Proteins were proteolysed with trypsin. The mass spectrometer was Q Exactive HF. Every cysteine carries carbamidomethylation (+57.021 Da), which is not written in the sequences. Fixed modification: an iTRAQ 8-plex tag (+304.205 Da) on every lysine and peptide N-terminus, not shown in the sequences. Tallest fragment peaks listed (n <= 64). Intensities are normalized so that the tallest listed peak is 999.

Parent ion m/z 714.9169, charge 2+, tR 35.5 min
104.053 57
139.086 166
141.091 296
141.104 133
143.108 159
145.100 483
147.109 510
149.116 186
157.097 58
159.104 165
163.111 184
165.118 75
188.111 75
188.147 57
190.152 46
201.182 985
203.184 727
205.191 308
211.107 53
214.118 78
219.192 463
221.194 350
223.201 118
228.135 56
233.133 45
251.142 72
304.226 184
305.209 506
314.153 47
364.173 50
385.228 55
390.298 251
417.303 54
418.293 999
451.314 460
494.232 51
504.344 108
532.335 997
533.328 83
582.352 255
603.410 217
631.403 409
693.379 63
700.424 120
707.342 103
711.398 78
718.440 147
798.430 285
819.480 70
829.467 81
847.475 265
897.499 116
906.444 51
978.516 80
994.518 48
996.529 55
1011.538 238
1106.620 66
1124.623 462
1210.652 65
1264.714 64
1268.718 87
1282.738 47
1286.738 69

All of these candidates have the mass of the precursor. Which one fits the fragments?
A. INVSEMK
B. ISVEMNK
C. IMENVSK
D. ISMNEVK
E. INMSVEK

Choice A, INVSEMK. Matched b and y ions stand at 12 for A, 4 for B, 4 for C, 4 for D and 6 for E.

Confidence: very high, 99%
Peak labels:
* 418.29 = b(1)
* 532.34 = b(2)
* 305.21 = intact tag
* 451.31 = y(1)
* 631.40 = b(3)
* 798.43 = y(4)
* 847.48 = b(5)
* 582.35 = y(2)
* 390.30 = a(1)
* 1011.54 = y(6)
* 603.41 = a(3)
* 718.44 = b(4)
* 700.42 = b(4)-H2O
* 897.50 = y(5)
* 504.34 = a(2)
* 829.47 = b(5)-H2O
* 978.52 = b(6)
* 711.40 = y(3)
* 819.48 = a(5)
* 693.38 = y(3)-H2O
* 104.05 = Imm-M
* 994.52 = y(6)-NH3